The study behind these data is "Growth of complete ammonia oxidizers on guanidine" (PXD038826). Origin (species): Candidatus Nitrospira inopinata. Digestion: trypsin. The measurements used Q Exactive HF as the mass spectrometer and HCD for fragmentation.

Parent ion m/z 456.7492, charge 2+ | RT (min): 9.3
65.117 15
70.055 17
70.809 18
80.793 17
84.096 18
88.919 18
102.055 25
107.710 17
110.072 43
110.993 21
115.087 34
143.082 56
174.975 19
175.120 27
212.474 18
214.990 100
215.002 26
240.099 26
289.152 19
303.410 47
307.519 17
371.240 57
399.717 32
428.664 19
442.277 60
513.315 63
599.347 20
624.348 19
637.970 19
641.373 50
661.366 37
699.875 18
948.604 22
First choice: AAEQAAPVR - 0.99
Molecular formula: C38H65N13O13; Monoisotopic mass: 911.4825 Da; Cleavages seen: 6 of 8; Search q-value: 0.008; Organism: Candidatus Nitrospira; Measured neutral mass: 911.484 Da
Peak assignments: 102.055 = imm E; 115.087 = a2; 143.082 = b2; 175.120 = y1; 371.240 = y3; 442.277 = y4; 513.315 = y5; 624.348 = y6-NH3; 641.373 = y6